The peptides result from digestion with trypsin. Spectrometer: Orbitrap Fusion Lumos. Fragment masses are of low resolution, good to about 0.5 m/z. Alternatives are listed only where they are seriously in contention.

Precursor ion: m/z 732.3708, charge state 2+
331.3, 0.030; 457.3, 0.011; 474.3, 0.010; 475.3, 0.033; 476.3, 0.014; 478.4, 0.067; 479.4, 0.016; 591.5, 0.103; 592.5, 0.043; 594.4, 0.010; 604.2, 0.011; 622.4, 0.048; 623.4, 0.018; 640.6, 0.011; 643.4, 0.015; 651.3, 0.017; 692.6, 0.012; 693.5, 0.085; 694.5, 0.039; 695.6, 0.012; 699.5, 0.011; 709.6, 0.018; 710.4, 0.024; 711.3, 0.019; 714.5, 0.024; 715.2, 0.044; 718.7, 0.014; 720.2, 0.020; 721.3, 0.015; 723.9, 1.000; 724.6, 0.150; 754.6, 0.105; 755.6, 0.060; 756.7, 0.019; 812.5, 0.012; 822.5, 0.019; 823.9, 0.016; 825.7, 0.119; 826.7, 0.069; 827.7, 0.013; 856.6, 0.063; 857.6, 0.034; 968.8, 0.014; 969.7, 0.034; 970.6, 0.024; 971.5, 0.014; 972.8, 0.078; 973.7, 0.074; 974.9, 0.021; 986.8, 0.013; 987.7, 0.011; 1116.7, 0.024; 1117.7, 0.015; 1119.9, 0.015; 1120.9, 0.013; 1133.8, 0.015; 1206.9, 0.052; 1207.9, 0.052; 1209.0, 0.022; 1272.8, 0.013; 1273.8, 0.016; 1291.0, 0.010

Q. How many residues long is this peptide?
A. Number of residues: 12.

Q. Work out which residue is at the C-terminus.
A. R (arginine).

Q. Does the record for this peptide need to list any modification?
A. No, none to report.

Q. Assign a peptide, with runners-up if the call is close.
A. QESFFAYLFGVR [99%]

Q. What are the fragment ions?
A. 723.9 -> precursor-H2O 2+; 825.7 -> y7; 754.6 -> y6; 591.5 -> y5; 693.5 -> b6-NH3; 972.8 -> y8; 826.7 -> y7 isotope; 478.4 -> y4; 856.6 -> b7-NH3; 755.6 -> y6 isotope; 1206.9 -> y10; 622.4 -> b5-NH3; 592.5 -> y5 isotope; 694.5 -> b6-NH3 isotope; 969.7 -> b8-NH3; 857.6 -> b7-NH3 isotope; 475.3 -> b4-NH3; 331.3 -> y3; 970.6 -> b8-NH3 isotope; 710.4 -> b6; 1116.7 -> b9-NH3; 623.4 -> b5-NH3 isotope; 479.4 -> y4 isotope; 1117.7 -> b9-NH3 isotope; 476.3 -> b4-NH3 isotope

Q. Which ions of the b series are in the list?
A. b6.

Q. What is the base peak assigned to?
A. m/z 723.9 represents precursor-H2O 2+, namely the whole peptide after loss of water.